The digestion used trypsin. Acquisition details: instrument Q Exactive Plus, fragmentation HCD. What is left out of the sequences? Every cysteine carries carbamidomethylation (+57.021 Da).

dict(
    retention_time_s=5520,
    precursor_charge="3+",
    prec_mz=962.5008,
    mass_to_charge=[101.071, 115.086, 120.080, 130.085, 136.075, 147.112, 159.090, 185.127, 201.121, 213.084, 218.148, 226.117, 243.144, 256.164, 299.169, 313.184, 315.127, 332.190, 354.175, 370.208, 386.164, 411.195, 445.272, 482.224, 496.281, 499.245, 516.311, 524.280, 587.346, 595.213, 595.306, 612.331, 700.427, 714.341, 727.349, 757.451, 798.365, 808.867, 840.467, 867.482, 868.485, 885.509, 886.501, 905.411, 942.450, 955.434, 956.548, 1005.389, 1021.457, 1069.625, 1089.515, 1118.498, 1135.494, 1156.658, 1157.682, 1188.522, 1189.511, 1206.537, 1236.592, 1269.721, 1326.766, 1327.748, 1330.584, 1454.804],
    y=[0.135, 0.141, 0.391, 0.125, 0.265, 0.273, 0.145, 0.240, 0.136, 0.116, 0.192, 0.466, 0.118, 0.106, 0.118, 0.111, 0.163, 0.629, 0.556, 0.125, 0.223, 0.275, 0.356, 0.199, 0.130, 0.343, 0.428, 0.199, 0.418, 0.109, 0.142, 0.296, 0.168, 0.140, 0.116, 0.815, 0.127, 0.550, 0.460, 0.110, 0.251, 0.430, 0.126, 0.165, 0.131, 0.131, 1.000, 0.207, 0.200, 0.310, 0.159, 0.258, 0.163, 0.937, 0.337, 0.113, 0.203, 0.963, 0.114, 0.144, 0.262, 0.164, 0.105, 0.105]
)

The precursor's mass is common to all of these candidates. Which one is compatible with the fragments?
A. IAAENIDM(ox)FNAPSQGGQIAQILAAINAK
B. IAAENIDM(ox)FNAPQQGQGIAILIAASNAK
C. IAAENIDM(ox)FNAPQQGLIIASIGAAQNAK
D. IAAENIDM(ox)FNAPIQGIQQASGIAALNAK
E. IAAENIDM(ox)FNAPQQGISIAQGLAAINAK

Choice E, IAAENIDM(ox)FNAPQQGISIAQGLAAINAK. Match counts for b and y ions: 16 for A, 14 for B, 15 for C, 17 for D and 23 for E.

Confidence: almost certain, 99%
Peaks accounted for: 956.55 (y10) | 1206.54 (b11) | 1156.66 (y12) | 757.45 (y8) | 332.19 (y3) | 354.18 (PQQ internal) | 226.12 (PQ internal) | 840.47 (y17^2) | 885.51 (y9) | 516.31 (y5) | 587.35 (y6) | 120.08 (imm(F)) | 445.27 (y4) | 499.25 (b5) | 1069.63 (y11) | 612.33 (b6) | 411.20 (NAPQ internal) | 147.11 (y1) | 1326.77 (y14) | 868.49 (y9-NH3) | 185.13 (b2) | 386.16 (AAEN internal) | 1189.51 (b11-NH3) | 1021.46 (b9) | 482.22 (b5-NH3) | 524.28 (PQQGI internal) | 218.15 (y2) | 700.43 (y7) | 315.13 (AEN internal) | 1135.49 (b10) | 595.31 (b6-NH3) | 201.12 (y2-NH3) | 101.07 (imm(Q)) | 130.09 (y1-NH3) | 370.21 (IAQG internal) | 299.17 (QGI internal) | 727.35 (b7) | 1188.52 (b11-H2O) | 313.18 (IAQ internal) | 867.48 (y18-NH3^2) | 256.16 (b3) | 1454.80 (y15)